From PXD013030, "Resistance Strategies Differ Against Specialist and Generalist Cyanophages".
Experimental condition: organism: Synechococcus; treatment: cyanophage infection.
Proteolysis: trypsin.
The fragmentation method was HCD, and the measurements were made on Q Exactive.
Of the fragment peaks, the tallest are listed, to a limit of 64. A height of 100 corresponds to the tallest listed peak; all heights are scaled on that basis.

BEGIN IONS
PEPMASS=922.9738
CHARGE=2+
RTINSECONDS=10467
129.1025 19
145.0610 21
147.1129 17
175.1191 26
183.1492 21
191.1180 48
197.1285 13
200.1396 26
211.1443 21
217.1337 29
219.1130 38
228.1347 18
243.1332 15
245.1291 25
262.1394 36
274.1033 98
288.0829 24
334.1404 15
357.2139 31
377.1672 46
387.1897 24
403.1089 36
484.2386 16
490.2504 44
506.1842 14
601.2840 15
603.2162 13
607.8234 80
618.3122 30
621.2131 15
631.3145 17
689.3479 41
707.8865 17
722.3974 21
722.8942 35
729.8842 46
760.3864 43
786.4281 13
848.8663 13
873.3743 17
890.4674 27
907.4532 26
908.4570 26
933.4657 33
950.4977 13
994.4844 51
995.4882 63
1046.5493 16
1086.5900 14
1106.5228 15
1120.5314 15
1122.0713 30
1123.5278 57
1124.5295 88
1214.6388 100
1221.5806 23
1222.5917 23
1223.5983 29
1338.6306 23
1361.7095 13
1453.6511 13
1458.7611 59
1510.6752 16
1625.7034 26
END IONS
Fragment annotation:
147.1129,y1 +K
933.4657,y8
1046.5493,y9 +I
1214.6388,y11 +PA
607.8234,y11^2
1361.7095,y12 +F
1458.7611,y13 +P
729.8842,y13^2
786.4281,y14^2 +L
145.0610,b2 +SG
274.1033,b3 +E
387.1897,b4 +L
484.2386,b5 +P
631.3145,b6 +F
129.1025,y1-H2O
Peptide: SGELPFPAINVND(cam)SVTK (confidence 0.65)
Precursor neutral mass: 1843.933 Da